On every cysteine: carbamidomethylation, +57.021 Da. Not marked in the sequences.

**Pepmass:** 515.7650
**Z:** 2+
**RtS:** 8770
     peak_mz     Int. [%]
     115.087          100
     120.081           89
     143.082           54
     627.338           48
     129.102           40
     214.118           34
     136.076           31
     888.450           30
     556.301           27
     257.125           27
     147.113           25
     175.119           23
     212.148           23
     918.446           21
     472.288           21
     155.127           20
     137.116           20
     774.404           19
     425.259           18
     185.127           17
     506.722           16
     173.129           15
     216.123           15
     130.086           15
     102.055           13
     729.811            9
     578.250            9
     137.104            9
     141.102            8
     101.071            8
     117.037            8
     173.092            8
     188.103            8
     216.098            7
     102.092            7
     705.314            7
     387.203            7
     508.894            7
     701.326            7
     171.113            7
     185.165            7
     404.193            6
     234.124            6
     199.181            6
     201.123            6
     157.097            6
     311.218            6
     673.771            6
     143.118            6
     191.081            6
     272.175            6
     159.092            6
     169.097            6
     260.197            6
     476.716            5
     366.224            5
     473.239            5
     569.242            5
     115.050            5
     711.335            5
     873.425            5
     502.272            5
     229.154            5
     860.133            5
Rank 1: (carb)-VNFAHFPR
Est. probability: 99%
PTMs: carbamylation on the N-terminus
Chemical formula: C48H67N15O11
Calculated monoisotopic mass: 1029.5144 Da
Precursor error: +1.0 ppm
Matched intensity: 42%
Neutral mass: 1029.515 Da
Peaks accounted for: 115.087 = a1, 120.081 = imm(F), 143.082 = b1, 627.338 = y5, 888.450 = y7, 556.301 = y4, 257.125 = b2, 175.119 = y1, 774.404 = y6, 404.193 = b3, 272.175 = y2

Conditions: Material from Homo sapiens was analysed. Experimental condition: material: cells; strain: 143B.TK- and its rho0 derivative (mixed); method: SILAC labelling, Q Exactive; silac mix: rho0 cells versus parental 143B.TK- cells. Digestion: trypsin. Fragmentation used: HCD.